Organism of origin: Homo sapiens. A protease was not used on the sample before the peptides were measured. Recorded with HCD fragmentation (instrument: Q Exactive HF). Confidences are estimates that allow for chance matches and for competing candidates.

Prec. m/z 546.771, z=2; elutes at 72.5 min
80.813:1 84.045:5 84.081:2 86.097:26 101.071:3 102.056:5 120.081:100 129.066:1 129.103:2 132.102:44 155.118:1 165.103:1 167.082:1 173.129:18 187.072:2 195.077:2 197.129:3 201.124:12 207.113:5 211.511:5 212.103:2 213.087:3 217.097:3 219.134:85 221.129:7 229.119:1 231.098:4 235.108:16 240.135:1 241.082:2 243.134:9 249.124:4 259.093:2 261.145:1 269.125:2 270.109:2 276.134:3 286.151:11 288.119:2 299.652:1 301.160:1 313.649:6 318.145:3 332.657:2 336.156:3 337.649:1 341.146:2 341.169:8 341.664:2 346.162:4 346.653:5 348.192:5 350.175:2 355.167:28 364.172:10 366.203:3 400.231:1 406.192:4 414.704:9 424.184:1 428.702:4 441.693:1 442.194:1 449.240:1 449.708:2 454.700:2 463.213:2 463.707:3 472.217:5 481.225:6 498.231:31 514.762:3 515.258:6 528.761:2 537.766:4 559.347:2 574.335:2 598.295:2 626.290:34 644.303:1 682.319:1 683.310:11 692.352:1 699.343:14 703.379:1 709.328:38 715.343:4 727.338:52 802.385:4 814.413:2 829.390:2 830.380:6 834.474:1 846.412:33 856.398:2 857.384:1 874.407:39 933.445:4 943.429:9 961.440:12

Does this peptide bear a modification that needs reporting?
No, none to report.

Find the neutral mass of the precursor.
1091.527 Da, from (m/z − 1.00728) × 2.

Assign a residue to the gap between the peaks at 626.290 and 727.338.
Gap of 101.048 observed, consistent with residue mass 101.048 for threonine (T).

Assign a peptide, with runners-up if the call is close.
- REPDQTFSL, probability 99%

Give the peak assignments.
[(120.081, "Imm-F"), (219.134, "y2"), (727.338, "b6"), (132.102, "y1"), (874.407, "b7"), (709.328, "b6-H2O"), (626.290, "b5"), (846.412, "a7"), (498.231, "b4"), (355.167, "b6-H2O^2"), (86.097, "Imm-L/I"), (235.108, "int FS"), (699.343, "a6"), (201.124, "y2-H2O"), (961.440, "b8"), (286.151, "b2"), (364.172, "b6^2"), (943.429, "b8-H2O"), (221.129, "int TF-CO"), (481.225, "b8^2"), (313.649, "b5^2"), (348.192, "y3-H2O"), (84.045, "Imm-E-H2O"), (207.113, "int FS-CO"), (472.217, "b8-H2O^2"), (102.056, "Imm-E"), (428.702, "b7-H2O^2"), (537.766, "p-H2O^2"), (249.124, "int TF"), (933.445, "a8"), (101.071, "Imm-Q"), (336.156, "int TFS"), (366.203, "y3"), (318.145, "int TFS-H2O"), (217.097, "int FS-H2O"), (213.087, "int PD"), (856.398, "b7-H2O"), (598.295, "a5"), (341.146, "int PDQ"), (269.125, "b2-NH3"), (857.384, "b7-NH3"), (449.240, "y4-H2O"), (442.194, "int PDQT")]